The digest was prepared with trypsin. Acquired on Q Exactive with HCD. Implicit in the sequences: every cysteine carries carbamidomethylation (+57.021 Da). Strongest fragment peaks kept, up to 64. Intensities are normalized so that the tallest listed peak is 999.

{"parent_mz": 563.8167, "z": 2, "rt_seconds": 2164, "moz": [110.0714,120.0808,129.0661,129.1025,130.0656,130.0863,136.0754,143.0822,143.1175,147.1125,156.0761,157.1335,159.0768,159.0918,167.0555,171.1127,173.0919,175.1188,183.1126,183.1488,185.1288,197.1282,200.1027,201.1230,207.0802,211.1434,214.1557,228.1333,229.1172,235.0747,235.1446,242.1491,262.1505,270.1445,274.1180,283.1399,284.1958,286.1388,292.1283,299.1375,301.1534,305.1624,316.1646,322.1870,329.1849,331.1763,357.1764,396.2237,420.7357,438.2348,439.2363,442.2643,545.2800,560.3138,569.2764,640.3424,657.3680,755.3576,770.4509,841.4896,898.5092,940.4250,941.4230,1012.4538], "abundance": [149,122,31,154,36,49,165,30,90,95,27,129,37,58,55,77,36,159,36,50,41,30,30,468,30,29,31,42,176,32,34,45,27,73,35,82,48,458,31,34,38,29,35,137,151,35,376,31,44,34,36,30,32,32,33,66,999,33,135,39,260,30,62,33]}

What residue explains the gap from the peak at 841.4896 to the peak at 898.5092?
The distance between the peaks is 57.0196, which fits the residue mass of glycine (G), 57.0215.

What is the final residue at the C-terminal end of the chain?
R, that is, arginine.

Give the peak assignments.
175.12 = y1, 262.15 = y2, 560.31 = y5, 657.37 = y6, 329.18 = y6++, 770.45 = y7, 841.49 = y8, 898.51 = y9, 229.12 = b2, 286.14 = b3, 357.18 = b4, 640.34 = y6-NH3, 201.12 = a2, 129.07 = internal-GA, 143.12 = internal-IG-CO, 157.13 = internal-AI-CO, 171.11 = internal-IG, 183.15 = internal-IP-CO, 185.13 = internal-AI, 211.14 = internal-IP, 214.16 = internal-QL-CO, 242.15 = internal-QL, 283.14 = internal-PGQ, 396.22 = internal-IPGQ

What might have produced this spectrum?
DIGAIPGQLSR
Conf.: secure

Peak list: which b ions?
b2, b3 and b4.

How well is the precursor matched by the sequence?
A theoretical m/z of 563.8144 puts the error at +4.1 ppm.

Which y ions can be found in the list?
y1, y2, y5, y6, y7, y8 and y9.